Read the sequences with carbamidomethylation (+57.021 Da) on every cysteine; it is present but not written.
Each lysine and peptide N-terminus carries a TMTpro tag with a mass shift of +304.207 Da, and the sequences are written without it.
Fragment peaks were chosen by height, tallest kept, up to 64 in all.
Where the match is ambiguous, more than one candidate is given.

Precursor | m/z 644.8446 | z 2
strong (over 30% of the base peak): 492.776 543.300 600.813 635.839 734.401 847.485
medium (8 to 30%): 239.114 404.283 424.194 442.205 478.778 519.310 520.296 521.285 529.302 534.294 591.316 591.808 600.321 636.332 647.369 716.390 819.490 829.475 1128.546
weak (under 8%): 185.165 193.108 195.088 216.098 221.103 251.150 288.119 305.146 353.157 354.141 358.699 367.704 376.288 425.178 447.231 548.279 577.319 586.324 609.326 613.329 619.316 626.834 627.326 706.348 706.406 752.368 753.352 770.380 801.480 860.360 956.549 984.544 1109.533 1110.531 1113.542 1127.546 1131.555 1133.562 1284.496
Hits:
* VDQSLHTNA - 99%
PTMs: only the fixed ones
Intensity explained: 76%
Bonds covered: 8 of 8
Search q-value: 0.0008
From protein: Neurolysin, mitochondrial (Nln, Q91YP2)
Peptide ends: one end was not made by the enzyme
Order not fixed by the main ion series: none
Annotated peaks: QS internal = 216.098, HT-H2O internal = 221.103, HT internal = 239.114, LH internal = 251.150, y3-NH3+ = 288.119, y3+ = 305.146, HTN internal = 353.157, a1+ = 376.288, b1+ = 404.283, y4-H2O+ = 424.194, y4-NH3+ = 425.178, y4+ = 442.205, b6++ = 492.776, b2+ = 519.310, b7-H2O++ = 534.294, b7++ = 543.300, b8-H2O++ = 591.316, b8-NH3++ = 591.808, b8++ = 600.321, p-H2O++ = 635.839, p-NH3++ = 636.332, b3+ = 647.369, a4+ = 706.406, b4-H2O+ = 716.390, b4+ = 734.401, y7-H2O+ = 752.368, y7-NH3+ = 753.352, y7+ = 770.380, a5+ = 819.490, b5-H2O+ = 829.475, b5+ = 847.485, a6+ = 956.549, b6+ = 984.544

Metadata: The sample is from Mus musculus. Sample details: extract: streptavidin-enriched biotinylated proteins; fraction: fraction 3. The digesting enzyme was trypsin. Fragmentation: HCD.